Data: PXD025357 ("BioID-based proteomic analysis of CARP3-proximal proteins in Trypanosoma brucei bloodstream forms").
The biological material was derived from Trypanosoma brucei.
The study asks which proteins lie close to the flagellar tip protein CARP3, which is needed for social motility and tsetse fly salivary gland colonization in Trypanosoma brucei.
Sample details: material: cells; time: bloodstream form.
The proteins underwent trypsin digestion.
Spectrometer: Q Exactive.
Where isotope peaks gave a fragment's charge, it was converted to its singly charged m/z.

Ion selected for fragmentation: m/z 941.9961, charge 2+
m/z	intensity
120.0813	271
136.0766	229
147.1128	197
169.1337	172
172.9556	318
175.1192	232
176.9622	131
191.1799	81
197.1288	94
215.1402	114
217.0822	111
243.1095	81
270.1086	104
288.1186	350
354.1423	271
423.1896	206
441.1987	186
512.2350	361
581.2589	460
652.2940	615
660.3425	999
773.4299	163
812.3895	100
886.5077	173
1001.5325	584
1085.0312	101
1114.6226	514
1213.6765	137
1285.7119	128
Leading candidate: [Gln->pyro-Glu]-QLSEASAVIDLLGNNSIR, 99%
PTMs: cyclisation to pyroglutamate on the N-terminus
Formula: C80H135N23O29
Calculated mass: 1881.9796 Da
Explained intensity: 69%
Bond coverage: 8 of 17
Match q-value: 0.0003
From protein: Vps53 N-terminal domain-containing protein (Tb10.61.0810, Q387V9)
Precursor neutral mass: 1881.978 Da
Matched peaks: y1 175.1192, a2 197.1288, internal SE 217.0822, internal SEA-H2O 270.1086, internal SEA 288.1186, b4-H2O 423.1896, b4 441.1987, b5 512.2350, b6-H2O 581.2589, b7-H2O 652.2940, y6 660.3425, y7 773.4299, y8 886.5077, y9 1001.5325, y10 1114.6226